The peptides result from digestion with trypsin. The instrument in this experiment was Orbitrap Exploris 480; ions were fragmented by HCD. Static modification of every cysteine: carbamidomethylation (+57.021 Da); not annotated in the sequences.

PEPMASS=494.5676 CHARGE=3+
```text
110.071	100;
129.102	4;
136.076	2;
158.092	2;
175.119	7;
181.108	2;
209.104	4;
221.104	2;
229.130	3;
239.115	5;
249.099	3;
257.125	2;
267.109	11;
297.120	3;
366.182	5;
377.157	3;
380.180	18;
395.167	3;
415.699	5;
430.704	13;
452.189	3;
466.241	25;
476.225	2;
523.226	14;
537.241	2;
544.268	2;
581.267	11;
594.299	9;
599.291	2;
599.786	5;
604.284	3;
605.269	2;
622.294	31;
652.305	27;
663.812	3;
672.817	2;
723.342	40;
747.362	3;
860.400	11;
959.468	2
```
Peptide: HEQGAVHAADGYAR
Estimated confidence: confident
Not ruled out: none close
Modified residues: none
Calculated mass: 1480.6807 Da
Measured neutral mass: 1480.681 Da
Residues the ladder does not order: Y12-A13
Interpreted peaks:
| m/z | ion |
|---|---|
| 110.071 | immonium H |
| 136.076 | immonium Y |
| 158.092 | y1-NH3 |
| 175.119 | y1 |
| 181.108 | int(HA-CO) |
| 209.104 | int(HA) |
| 229.130 | y2-NH3 |
| 239.115 | a2 |
| 249.099 | b2-H2O |
| 257.125 | int(QGA) |
| 267.109 | b2 |
| 377.157 | b3-H2O |
| 380.180 | b7++ |
| 395.167 | b3 |
| 415.699 | b8++ |
| 430.704 | y8++ |
| 452.189 | b4 |
| 466.241 | y4 |
| 523.226 | b5 |
| 537.241 | b11++ |
| 544.268 | y11++ |
| 581.267 | y5 |
| 594.299 | a6 |
| 599.291 | y12-H2O++ |
| 599.786 | y12-NH3++ |
| 604.284 | b6-H2O |
| 605.269 | b6-NH3 |
| 622.294 | b6 |
| 652.305 | y6 |
| 663.812 | y13-H2O++ |
| 672.817 | y13++ |
| 723.342 | y7 |
| 860.400 | y8 |
| 959.468 | y9 |